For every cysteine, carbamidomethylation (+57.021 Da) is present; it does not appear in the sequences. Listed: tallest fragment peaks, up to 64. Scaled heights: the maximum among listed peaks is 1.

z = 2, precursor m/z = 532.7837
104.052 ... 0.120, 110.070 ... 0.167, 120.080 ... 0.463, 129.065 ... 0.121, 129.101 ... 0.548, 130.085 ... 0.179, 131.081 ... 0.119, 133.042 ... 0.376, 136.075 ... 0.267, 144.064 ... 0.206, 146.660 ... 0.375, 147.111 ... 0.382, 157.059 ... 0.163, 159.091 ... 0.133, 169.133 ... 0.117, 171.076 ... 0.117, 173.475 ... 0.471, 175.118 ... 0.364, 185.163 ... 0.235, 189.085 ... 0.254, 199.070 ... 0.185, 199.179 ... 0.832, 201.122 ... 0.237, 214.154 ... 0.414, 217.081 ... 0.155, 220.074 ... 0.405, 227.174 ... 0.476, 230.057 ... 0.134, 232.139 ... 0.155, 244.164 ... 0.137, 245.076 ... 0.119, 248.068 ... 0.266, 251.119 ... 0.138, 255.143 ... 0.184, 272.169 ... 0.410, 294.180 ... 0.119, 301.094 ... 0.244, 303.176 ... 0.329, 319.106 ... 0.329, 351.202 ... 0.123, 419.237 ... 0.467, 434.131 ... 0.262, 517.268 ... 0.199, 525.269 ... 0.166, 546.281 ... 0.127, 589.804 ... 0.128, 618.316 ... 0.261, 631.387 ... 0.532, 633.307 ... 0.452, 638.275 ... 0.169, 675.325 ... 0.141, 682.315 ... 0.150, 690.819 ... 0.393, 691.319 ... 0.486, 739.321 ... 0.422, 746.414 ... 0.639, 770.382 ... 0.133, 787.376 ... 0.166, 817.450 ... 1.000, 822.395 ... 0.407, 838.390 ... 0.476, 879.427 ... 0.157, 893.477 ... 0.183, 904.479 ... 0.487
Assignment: LLVTGDDFGK (very high)
Elemental formula: C48H77N11O16 | Calculated mass: 1063.5550 Da | Precursor error: -2.0 ppm | Explained intensity: 22% | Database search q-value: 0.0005 | Precursor neutral mass: 1063.553 Da
Assigned peaks:
147.111: y1
351.202: y3
638.275: y6
739.321: y7
838.390: y8
227.174: b2
129.101: y1-18
130.085: y1-17
199.179: a2
120.080: imm(F)

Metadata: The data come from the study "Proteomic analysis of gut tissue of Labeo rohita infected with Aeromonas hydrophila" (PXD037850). The sample under study is from Labeo rohita. SDS lysis, FASP trypsin digestion, C18 tip cleanup; 1 ug peptides on Easy-nLC 1200 with Orbitrap Fusion, 120 min gradient, DDA, label-free quantification. Proteolysis: trypsin. Spectra were acquired by HCD fragmentation; the instrument was Orbitrap Fusion.